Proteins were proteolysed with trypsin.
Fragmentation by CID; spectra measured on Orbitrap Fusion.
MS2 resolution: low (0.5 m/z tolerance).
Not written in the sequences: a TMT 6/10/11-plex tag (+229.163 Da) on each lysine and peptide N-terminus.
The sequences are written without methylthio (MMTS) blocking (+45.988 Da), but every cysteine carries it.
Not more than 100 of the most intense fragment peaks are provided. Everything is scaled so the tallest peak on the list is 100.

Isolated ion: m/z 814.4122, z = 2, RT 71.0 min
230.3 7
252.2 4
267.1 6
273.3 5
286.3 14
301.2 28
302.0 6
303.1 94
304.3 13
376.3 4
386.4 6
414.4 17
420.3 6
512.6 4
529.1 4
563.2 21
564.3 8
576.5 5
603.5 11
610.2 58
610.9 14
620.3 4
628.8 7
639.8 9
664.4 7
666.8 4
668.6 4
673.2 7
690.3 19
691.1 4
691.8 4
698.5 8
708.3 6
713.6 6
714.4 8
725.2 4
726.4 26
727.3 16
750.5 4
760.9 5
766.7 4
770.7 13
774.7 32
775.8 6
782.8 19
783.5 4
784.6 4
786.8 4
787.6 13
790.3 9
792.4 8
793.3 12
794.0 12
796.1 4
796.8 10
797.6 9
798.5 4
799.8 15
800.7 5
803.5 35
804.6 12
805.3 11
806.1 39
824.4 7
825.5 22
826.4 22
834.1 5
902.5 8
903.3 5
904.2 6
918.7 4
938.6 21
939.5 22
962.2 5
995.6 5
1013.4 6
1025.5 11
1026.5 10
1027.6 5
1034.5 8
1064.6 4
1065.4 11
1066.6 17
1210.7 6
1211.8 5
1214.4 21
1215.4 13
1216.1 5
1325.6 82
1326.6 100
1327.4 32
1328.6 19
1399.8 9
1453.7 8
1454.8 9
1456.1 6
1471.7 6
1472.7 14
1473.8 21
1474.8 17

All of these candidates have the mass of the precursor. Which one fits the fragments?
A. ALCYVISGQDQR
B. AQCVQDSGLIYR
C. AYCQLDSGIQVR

Best fit: A
Series b and y, matched ions: 19 for A, 8 for B and 5 for C.

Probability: 0.99
Fragment assignments: y2 at 303.1 | b10 at 1325.6 | y7 at 803.5 | b1 at 301.2 | b4 at 726.4 | b5 at 825.5 | y10 at 1214.4 | b3 at 563.2 | b6 at 938.6 | y6 at 690.3 | b2 at 414.4 | b4 isotope at 727.3 | y10 isotope at 1215.4 | y7 isotope at 804.6 | y9 at 1065.4 | b7 at 1025.5 | precursor-H2O²⁺ at 805.3 | y5 at 603.5 | b11 isotope at 1454.8 | b3 isotope at 564.3 | b11 at 1453.7 | y8 at 902.5 | y11²⁺ at 664.4 | y6-NH3 at 673.2 | a2 at 386.4 | b9 at 1210.7 | b4-H2O at 708.3 | y8 isotope at 903.3 | a1 at 273.3 | b9 isotope at 1211.8 | b8-H2O at 1064.6 | y4-NH3 at 529.1